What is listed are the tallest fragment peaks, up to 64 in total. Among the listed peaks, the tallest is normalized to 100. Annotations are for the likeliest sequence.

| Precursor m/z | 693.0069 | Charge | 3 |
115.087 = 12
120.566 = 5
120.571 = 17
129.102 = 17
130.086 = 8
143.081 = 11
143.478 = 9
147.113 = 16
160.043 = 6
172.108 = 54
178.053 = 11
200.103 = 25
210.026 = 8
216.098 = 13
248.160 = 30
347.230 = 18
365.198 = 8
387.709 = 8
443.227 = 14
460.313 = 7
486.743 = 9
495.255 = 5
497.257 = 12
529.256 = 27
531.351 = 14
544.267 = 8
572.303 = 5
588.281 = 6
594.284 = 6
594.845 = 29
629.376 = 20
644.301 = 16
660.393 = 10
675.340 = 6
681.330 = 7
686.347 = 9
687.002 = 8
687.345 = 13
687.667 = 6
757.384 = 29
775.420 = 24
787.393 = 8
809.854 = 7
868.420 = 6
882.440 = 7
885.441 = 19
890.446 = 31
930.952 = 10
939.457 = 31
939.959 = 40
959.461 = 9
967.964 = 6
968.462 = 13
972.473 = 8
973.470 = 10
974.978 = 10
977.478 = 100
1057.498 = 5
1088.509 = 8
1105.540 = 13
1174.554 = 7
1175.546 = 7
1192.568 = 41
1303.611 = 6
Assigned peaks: 129.102 y1-H2O, 130.086 y1-NH3, 147.113 y1, 172.108 a2, 200.103 b2, 216.098 QS internal, 248.160 y2, 347.230 y3, 443.227 b8(2+), 460.313 y4, 486.743 b9(2+), 531.351 y5, 544.267 y10-H2O(2+), 588.281 y11-NH3(2+), 594.284 b11(2+), 644.301 b6, 660.393 y6, 687.002 parent-H2O(3+), 757.384 b7, 775.420 y7, 868.420 b8-NH3, 882.440 y16(2+), 885.441 b8, 890.446 y8, 930.952 y17-NH3(2+), 939.457 y17(2+), 939.959 y17(2+)+i, 959.461 y9-H2O, 972.473 b9, 973.470 b9+i, 974.978 y18(2+), 977.478 y9, 1088.509 y10-NH3, 1105.540 y10, 1174.554 y11-H2O, 1175.546 y11-NH3, 1192.568 y11, 1303.611 y12-NH3
ID: [Carbamidomethyl]-AANSKDIQSQSDDEALVTK (0.70)
Neutral mass: 2075.999 Da

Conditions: The sample was taken from Caenorhabditis elegans. Recombinant proteins cross-linked with 0.5 mM BS3, cross-linked bands excised from SDS-PAGE, in-gel trypsin digest; Vanquish Neo with 50 cm µPAC Neo column, 60 min gradient; Orbitrap Ascend DDA, stepped HCD. Recorded for this sample: treatment: BS3 cross-linking; dose: 0.5 mM BS3; extract: in-gel trypsin digest of cross-linked bands. Protease for the digest: trypsin. Tandem mass spectra were obtained on Orbitrap Ascend.